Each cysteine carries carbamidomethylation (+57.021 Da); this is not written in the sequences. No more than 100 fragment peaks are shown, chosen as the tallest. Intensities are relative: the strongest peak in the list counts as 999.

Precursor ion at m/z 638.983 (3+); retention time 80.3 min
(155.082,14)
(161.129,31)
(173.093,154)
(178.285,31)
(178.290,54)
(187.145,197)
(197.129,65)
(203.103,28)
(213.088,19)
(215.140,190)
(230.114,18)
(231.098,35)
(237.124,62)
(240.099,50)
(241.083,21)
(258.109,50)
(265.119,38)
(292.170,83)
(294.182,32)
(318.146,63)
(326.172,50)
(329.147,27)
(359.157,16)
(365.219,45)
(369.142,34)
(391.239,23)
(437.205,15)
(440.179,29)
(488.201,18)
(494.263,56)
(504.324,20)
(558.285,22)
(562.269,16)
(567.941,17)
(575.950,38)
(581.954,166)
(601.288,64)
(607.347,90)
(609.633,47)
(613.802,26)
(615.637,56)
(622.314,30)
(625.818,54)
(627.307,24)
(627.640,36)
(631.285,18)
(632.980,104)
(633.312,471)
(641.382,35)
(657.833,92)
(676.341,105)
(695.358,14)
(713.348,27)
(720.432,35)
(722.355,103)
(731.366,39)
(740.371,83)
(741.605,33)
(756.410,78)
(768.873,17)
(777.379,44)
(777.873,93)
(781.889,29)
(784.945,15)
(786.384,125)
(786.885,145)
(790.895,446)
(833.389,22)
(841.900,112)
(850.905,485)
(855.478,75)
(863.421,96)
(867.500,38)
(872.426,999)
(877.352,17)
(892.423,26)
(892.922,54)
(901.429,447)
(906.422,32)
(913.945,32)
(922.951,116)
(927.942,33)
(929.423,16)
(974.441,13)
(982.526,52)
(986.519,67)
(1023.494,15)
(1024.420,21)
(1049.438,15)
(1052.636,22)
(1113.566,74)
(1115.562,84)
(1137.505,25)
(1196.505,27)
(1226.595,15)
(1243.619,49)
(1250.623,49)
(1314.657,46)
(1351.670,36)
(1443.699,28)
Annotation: -
Proposed sequence: unidentified
Observed mass: 1913.927 Da

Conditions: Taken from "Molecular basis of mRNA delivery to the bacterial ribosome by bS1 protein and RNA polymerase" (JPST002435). The origin of the sample is Escherichia coli. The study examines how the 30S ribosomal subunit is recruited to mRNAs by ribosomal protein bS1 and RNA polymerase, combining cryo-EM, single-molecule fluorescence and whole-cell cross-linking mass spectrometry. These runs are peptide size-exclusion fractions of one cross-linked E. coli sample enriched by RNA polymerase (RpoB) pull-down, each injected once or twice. The sample: fraction: peptide SEC fraction 9. The protein sample was treated with trypsin for digestion. Precursors were fragmented using HCD; instrument: Orbitrap Fusion Lumos.